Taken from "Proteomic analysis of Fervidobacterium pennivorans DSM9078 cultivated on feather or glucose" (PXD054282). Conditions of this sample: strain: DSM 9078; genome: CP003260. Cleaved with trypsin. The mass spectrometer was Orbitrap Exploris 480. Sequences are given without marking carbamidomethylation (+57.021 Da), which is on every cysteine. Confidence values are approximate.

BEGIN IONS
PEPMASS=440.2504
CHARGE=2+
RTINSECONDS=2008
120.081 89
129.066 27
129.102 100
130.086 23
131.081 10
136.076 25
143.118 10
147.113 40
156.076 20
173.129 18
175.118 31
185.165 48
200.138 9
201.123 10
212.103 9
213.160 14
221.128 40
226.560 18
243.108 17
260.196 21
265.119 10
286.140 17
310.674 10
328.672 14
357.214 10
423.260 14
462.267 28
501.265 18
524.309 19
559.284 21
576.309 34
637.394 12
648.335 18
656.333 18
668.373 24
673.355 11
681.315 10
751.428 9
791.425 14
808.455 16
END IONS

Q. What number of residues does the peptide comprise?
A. It contains 8 residues.

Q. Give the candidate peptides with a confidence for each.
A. AGNLTYLK, probability 0.99

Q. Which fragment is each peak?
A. 129.102 (y(1)-H2O), 147.113 (y(1)), 129.066 (b(2)), 136.076 (Imm-Y), 130.086 (y(1)-NH3), 260.196 (y(2)), 524.309 (y(4)), 243.108 (b(3)), 808.455 (y(7)), 791.425 (y(7)-NH3), 423.260 (y(3)), 637.394 (y(5)), 751.428 (y(6))
Apparently also in the isolation window: GSKIDFPNSTVR, 3+, precursor 440.90. Ions: 175.118 (y(1)), 462.267 (y(4)), 501.265 (b(5)), 576.309 (y(5)), 648.335 (b(6))